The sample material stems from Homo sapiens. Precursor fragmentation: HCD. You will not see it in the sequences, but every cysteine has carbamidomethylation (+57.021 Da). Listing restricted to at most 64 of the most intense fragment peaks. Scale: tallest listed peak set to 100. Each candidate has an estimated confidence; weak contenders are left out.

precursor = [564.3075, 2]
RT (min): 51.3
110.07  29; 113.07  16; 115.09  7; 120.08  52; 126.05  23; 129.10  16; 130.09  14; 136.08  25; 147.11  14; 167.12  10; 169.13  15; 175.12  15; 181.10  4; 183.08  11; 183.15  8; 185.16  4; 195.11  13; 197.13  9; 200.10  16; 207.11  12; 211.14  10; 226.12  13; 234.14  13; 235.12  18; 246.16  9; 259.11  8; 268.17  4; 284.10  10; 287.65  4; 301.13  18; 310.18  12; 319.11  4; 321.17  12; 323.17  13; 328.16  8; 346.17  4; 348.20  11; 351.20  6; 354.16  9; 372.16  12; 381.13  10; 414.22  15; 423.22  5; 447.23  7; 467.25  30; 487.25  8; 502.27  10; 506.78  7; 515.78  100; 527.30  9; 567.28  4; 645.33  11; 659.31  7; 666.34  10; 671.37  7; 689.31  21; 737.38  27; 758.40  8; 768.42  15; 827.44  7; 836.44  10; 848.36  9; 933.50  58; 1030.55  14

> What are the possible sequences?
{"PPPVATPFSSK": 0.99}

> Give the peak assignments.
y10^2 515.78
y9 933.50
F immonium 120.08
y9^2 467.25
y7 737.38
y1-H2O 129.10
internal-PV-CO 169.13
y1 147.11
y10 1030.55
y1-NH3 130.09
b2 195.11
y2 234.14
y3 321.17
a2 167.12
y6 666.34
y8 836.44
internal-PV 197.13
internal-TPF-H2O 328.16
y10-H2O^2 506.78
internal-TPF 346.17
internal-PVA 268.17